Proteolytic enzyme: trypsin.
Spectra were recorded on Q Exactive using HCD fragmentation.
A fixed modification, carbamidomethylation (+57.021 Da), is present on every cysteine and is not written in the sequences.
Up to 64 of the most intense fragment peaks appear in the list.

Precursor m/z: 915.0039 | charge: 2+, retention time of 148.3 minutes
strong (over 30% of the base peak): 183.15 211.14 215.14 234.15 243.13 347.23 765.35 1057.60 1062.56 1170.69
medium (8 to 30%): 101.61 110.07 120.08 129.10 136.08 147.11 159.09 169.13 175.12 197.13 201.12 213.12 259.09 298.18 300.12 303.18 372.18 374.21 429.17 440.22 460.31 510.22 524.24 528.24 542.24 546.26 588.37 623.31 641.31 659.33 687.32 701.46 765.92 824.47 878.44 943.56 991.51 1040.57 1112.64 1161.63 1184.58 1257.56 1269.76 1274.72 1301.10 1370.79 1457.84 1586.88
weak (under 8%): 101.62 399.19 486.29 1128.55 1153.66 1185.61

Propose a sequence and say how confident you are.
IEESTVLNNQLQLLSK (confidence 99%)

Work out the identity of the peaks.
147.11  y1
234.15  y2
347.23  y3
460.31  y4
588.37  y5
701.46  y6
943.56  y8
1057.60  y9
1170.69  y10
1269.76  y11
1370.79  y12
1457.84  y13
1586.88  y14
243.13  b2
372.18  b3
659.33  b6
1128.55  b10
129.10  y1-H2O
1040.57  y9-NH3
1153.66  y10-NH3
542.24  b5-H2O
641.31  b6-H2O
215.14  a2
201.12  internal TV
259.09  internal EE
Likely interfering peptide: GQENQLVALIPYSDQR, charge 2, m/z 915.97; its peaks: y1 175.12, y2 303.18, y6 765.35, y7 878.44, y9 1062.56, y10 1161.63, y11 1274.72